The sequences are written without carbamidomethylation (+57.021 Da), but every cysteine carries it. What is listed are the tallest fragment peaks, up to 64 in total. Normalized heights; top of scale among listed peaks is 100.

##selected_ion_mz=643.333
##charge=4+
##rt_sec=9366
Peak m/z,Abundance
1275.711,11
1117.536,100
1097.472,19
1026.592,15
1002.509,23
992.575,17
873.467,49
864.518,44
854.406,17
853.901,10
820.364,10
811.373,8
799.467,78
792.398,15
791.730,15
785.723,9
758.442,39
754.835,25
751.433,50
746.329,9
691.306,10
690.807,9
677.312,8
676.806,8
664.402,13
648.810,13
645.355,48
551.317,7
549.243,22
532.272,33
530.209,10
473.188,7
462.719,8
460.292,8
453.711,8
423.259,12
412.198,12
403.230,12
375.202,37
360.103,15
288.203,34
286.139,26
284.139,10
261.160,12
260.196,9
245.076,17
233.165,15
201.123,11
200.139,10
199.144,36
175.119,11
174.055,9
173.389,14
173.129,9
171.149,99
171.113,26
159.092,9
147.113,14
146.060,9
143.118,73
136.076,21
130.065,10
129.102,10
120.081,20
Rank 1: VVGGEDARPHSW[+3.9949]PWQISLQYLK
Chance of being right: 30%
Neutral mass: 2569.303 Da
Peak labels: 129.10 -> y1-H2O, 136.08 -> Y immonium, 147.11 -> y1, 159.09 -> W immonium, 171.15 -> a2, 199.14 -> b2, 260.20 -> y2, 412.20 -> internal PWQ, 423.26 -> y3, 551.32 -> y4, 664.40 -> y5, 751.43 -> y6, 853.90 -> b15++, 854.41 -> b15++ 13C, 864.52 -> y7, 992.58 -> y8, 1275.71 -> y10

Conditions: The sample: organism: human gut microbiota; material: fecal microbes (stool). Protein cleavage by trypsin. Tandem mass spectra were obtained on Orbitrap Fusion by means of HCD fragmentation.